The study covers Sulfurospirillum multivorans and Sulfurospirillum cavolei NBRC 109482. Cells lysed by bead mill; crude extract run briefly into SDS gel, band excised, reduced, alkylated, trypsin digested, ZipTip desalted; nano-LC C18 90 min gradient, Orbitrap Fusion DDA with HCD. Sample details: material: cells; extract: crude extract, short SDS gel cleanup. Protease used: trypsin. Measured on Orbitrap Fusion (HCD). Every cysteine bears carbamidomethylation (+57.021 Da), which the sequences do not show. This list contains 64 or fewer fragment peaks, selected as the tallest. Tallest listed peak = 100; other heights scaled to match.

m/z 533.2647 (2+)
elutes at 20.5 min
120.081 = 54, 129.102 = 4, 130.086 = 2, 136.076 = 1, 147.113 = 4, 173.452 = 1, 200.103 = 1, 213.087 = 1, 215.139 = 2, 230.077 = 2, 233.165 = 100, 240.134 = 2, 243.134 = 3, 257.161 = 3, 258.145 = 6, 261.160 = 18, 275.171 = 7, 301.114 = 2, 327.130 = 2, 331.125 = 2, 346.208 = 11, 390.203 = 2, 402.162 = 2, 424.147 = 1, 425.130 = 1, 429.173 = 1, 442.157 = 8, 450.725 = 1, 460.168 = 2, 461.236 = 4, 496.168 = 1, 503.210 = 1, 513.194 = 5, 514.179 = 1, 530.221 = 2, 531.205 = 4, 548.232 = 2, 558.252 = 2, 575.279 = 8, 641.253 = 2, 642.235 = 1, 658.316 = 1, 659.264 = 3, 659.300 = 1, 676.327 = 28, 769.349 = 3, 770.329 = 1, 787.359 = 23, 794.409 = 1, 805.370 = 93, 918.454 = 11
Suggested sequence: FIETNDAQK - secure, 99%
Chemical formula: C46H72N12O17 | Intensity explained: 90% | Backbone bonds with an ion: 8 of 8 | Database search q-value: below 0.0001 | Protein's organism: Sulfurospirillum multivorans | Residues whose order the peaks leave open: none
Labelled peaks:
mz,ion
233.17,a2+
805.37,y7+
120.08,imm F
676.33,y6+
787.36,y7-H2O+
261.16,b2+
918.45,y8+
346.21,y3+
575.28,y5+
275.17,y2+
258.15,y2-NH3+
461.24,y4+
147.11,y1+
129.10,y1-H2O+
257.16,y2-H2O+
243.13,int. IE
460.17,int. ETND
215.14,int. IE-CO
390.20,b3+
402.16,int. TNDA
301.11,int. NDA
331.13,int. TND
130.09,y1-NH3+
230.08,int. ND
558.25,y5-NH3+
450.73,y8-H2O++
200.10,int. AQ
659.30,y6-NH3+
658.32,y6-H2O+
429.17,int. NDAQ